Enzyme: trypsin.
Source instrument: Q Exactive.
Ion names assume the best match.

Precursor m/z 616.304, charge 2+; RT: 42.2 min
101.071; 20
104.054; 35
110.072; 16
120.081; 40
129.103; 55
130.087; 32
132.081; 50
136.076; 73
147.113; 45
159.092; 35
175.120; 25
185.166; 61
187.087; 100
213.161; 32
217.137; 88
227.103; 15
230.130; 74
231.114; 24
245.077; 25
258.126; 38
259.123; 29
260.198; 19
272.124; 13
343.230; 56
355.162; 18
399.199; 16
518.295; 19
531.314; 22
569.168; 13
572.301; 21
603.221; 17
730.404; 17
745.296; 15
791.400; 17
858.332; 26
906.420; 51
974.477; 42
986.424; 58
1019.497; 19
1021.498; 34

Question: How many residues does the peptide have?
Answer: The peptide has 11 residues.

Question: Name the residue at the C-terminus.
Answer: Lysine, written K.

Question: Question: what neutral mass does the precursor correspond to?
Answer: 1230.593 Da, the result of (m/z minus 1.00728) times 2.

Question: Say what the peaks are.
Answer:
- 147.113: y1
- 260.198: y2
- 531.314: y5
- 730.404: y7
- 974.477: y9
- 258.126: b2
- 129.103: y1-18
- 130.087: y1-17
- 230.130: a2
- 272.124: internal GDV
- 101.071: imm Q
- 159.092: imm W

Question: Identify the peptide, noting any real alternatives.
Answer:
* AWDEAQGDVLK: 99%

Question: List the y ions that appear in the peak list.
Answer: y1, y2, y5, y7 and y9.

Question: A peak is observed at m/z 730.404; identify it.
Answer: The signal at m/z 730.404 is annotated y7: the last 7 residues (AQGDVLK), charge 1+.

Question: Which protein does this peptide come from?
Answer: CoA-acylating methylmalonate-semialdehyde dehydrogenase (iolA, A0A0B7GY41, Treponema phagedenis), residues 97 to 107.

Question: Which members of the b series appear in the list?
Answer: b2.